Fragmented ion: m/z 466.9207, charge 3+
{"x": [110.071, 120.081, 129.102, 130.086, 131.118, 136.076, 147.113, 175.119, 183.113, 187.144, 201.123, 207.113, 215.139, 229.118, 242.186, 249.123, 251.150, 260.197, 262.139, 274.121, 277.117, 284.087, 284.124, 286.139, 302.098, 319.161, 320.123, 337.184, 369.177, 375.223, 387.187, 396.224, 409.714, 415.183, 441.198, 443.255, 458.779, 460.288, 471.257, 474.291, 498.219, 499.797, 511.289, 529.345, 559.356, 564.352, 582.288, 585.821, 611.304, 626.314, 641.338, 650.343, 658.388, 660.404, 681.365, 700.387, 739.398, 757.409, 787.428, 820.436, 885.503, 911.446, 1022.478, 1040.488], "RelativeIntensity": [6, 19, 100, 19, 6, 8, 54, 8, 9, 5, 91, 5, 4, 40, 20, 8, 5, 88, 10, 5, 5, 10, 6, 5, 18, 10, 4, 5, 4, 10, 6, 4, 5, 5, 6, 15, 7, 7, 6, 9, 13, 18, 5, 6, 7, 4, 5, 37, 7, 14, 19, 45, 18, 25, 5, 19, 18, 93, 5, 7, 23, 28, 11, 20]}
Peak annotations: 147.11 y1 | 260.20 y2 | 375.22 y3 | 474.29 y4 | 700.39 y6 | 757.41 y7 | 885.50 y8 | 443.26 y8++ | 499.80 y9++ | 585.82 y11++ | 650.34 y12++ | 229.12 b2 | 286.14 b3 | 129.10 y1-H2O | 130.09 y1-NH3 | 242.19 y2-H2O | 739.40 y7-H2O | 641.34 y12-H2O++ | 201.12 a2 | 284.09 internal EGD-H2O | 284.12 internal GPE | 302.10 internal EGD | 415.18 internal EGDL | 441.20 internal PEVD
Matches:
* VEGDLKGPEVDIK (tentative, 50%)
* VEGDLKGPEVDLK (tentative, 50%)
The I/L forms fit the peaks equally well.

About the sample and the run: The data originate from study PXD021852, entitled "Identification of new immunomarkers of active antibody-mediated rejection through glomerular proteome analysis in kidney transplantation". The sample originates from Homo sapiens. Recorded for this sample: material: laser-microdissected glomeruli from FFPE kidney allograft biopsy. Enzyme: trypsin. Analysis was carried out on Orbitrap Fusion Lumos.